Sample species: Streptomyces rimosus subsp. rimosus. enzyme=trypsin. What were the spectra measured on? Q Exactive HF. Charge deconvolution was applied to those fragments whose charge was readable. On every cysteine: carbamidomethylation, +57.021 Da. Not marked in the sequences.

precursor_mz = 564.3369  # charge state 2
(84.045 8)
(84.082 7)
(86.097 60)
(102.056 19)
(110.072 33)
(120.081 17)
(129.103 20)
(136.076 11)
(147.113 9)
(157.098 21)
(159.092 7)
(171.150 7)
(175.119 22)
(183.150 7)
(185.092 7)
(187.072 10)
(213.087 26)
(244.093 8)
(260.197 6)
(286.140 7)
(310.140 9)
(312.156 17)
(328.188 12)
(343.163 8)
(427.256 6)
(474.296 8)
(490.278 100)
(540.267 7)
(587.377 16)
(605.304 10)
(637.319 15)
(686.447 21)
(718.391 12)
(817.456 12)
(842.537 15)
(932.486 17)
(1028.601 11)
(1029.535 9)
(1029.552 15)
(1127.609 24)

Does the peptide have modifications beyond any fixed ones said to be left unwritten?
Modifications to report: none.

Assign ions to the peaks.
147.113 = y1+ | 260.197 = y2+ | 474.296 = y4+ | 587.377 = y5+ | 686.447 = y6+ | 842.537 = y8+ | 1028.601 = y10+ | 157.098 = b2+ | 286.140 = b3+ | 343.163 = b4+ | 129.103 = a2+ | 244.093 = int GEG | 328.188 = int VLD | 427.256 = int VVLD | 84.045 = imm E-H2O | 84.082 = imm K-NH3 | 86.097 = imm L/I | 102.056 = imm E

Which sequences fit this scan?
- VGEGVVLDVLK - very high